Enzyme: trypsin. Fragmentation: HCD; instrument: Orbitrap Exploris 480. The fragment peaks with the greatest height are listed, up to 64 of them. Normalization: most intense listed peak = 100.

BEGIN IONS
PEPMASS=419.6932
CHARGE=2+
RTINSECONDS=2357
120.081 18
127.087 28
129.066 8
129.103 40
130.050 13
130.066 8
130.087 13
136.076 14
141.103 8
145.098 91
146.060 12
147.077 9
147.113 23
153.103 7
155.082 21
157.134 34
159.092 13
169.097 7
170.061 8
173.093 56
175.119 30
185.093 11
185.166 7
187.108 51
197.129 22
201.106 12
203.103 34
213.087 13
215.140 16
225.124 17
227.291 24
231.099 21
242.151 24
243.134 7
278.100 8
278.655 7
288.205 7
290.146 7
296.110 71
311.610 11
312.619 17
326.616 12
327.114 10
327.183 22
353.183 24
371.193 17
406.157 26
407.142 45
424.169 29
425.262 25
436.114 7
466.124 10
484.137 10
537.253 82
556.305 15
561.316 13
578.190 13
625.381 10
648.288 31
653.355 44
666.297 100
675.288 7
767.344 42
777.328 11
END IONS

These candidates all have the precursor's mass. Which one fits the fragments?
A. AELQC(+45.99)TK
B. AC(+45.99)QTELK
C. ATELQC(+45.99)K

C.

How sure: near certain
Peak annotations: 129.103 -> y1-H2O; 130.087 -> y1-NH3; 145.098 -> a2; 147.113 -> y1; 155.082 -> b2-H2O; 173.093 -> b2; 203.103 -> int. TE-CO; 213.087 -> int. TE-H2O; 215.140 -> int. EL-CO; 225.124 -> int. EL-H2O; 231.099 -> int. TE; 242.151 -> int. LQ; 243.134 -> int. EL; 278.100 -> y2-H2O; 296.110 -> y2; 353.183 -> int. ELQ-H2O; 371.193 -> int. ELQ; 406.157 -> y3-H2O; 407.142 -> y3-NH3; 424.169 -> y3; 537.253 -> y4; 648.288 -> y5-H2O; 666.297 -> y5; 767.344 -> y6